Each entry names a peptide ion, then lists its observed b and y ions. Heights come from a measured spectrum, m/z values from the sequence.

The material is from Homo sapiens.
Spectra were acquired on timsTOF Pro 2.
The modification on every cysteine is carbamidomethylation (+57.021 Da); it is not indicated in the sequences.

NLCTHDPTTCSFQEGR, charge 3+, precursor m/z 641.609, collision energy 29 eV
<pre>
1) 228.134 999 b2+
2) 361.183 159 y3+
3) 489.242 380 y4+
4) 492.714 365 y8++
5) 600.742 206 b10++
6) 626.271 396 b5+
7) 636.310 555 y5+
8) 723.342 222 y6+
9) 741.298 333 b6+
10) 768.331 619 y13++
11) 883.373 698 y7+
12) 939.399 571 b8+
13) 984.420 777 y8+
14) 1040.447 698 b9+
15) 1182.521 365 y10+
16) 1287.509 159 b11+
17) 1297.548 174 y11+
</pre>

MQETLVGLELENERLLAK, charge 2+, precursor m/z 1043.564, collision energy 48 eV
<pre>
1) 331.234 780 y3+
2) 389.149 999 b3+
3) 490.197 561 b4+
4) 603.281 684 b5+
5) 702.349 137 b6+
6) 729.462 424 y6+
7) 759.371 164 b7+
8) 843.505 753 y7+
9) 972.547 301 y8+
10) 1085.631 383 y9+
11) 1214.674 356 y10+
12) 1384.779 137 y12+
13) 1483.848 575 y13+
</pre>